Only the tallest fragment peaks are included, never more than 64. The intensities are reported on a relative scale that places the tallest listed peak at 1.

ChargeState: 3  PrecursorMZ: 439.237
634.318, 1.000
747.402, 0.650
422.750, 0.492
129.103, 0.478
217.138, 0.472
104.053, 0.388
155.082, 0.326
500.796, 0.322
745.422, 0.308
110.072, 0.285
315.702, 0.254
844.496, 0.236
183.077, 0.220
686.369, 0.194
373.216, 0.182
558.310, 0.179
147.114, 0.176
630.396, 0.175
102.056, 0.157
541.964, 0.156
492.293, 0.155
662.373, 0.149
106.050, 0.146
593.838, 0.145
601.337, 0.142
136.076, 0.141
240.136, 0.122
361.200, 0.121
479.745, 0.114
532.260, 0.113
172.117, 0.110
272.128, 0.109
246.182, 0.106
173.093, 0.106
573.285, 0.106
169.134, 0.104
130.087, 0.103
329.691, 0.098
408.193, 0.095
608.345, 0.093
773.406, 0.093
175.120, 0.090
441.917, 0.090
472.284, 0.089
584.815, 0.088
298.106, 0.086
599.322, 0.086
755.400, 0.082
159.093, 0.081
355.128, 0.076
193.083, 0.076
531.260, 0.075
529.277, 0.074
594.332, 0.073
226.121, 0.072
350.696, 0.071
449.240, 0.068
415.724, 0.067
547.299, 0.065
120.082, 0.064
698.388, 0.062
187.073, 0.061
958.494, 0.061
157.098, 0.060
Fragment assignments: a1 102.056, y1-H2O 129.103, y1-NH3 130.087, y1 147.114, a2 173.093, b2-H2O 183.077, y2 246.182, DGV internal 272.128, b3-H2O 298.106, y5^2 315.702, b4-H2O 355.128, y6^2 373.216, y7^2 422.750, y8^2 472.284, y9^2 500.796, y10^2 558.310, y5 630.396, y6 745.422, y7 844.496
First choice: EADGVVDVREVK
Chance of being right: 0.99
Runners-up: -
Mods: none
Intensity explained: 36%
Cleavages seen: 8 of 11
Order taken from the database: E1-A2, V8-E10

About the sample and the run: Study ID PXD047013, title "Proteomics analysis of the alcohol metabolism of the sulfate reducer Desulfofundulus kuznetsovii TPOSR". The sample was taken from Desulfofundulus sp. TPOSR. Recorded for this sample: strain: TPOSR (DSM 110707); genome: GCF_011393055.1; material: cells; treatment: methanol (20 mM) as electron donor; time: mid-exponential phase. Protease used: trypsin. Instrument: Orbitrap Exploris 480, HCD.